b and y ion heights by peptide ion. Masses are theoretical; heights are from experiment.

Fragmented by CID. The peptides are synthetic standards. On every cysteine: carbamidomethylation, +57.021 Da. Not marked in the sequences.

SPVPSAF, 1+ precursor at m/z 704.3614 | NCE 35
237.12 2 y2
284.16 2 b3
324.16 2 y3
421.21 100 y4
468.25 2 b5
520.28 11 y5
539.28 23 b6

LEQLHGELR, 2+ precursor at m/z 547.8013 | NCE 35
175.12 7 y1
243.13 14 b2
288.20 61 y2
306.17 7 y5++
362.71 5 y6++
371.19 34 b3
417.25 41 y3
426.74 29 y7++
460.75 2 b8++
474.27 78 y4
484.28 15 b4
491.26 29 y8++
611.33 100 y5
621.34 41 b5
678.36 7 b6
724.41 47 y6
807.40 58 b7
852.47 39 y7
920.48 10 b8
981.51 2 y8

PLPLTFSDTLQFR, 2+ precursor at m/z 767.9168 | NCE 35
322.19 2 y2
421.28 2 b4
450.25 3 y3
522.33 2 b5
563.33 2 y4
662.85 100 y11++
664.38 7 y5
669.40 2 b6
719.39 2 y12++
779.40 4 y6
866.44 11 y7
871.46 2 b8
1013.51 12 y8
1114.55 14 y9
1213.65 1 b11
1227.64 2 y10
1324.69 15 y11

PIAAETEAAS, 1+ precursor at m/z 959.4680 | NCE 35
282.18 1 b3
353.22 3 b4
482.26 18 b5
583.31 9 b6
678.29 2 y7
712.35 32 b7
749.33 2 y8
783.39 67 b8
854.43 100 b9

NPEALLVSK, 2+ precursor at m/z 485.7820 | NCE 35
147.11 1 y1
212.10 8 b2
234.14 11 y2
280.19 1 y5++
315.71 2 y6++
333.21 12 y3
341.15 8 b3
380.23 2 y7++
412.18 8 b4
428.76 100 y8++
446.30 19 y4
525.27 11 b5
559.38 19 y5
630.42 27 y6
638.35 7 b6
737.42 7 b7
759.46 18 y7
824.45 3 b8
856.51 2 y8

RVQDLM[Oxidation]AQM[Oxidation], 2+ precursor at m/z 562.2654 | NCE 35
166.05 16 y1
256.18 4 b2
294.11 18 y2
365.15 48 y3
380.19 5 b6++
384.24 27 b3
415.71 9 b7++
479.74 13 b8++
499.26 12 b4
512.18 47 y4
612.35 64 b5
625.27 7 y5
740.30 15 y6
759.38 100 b6
830.42 49 b7
868.35 5 y7
958.48 96 b8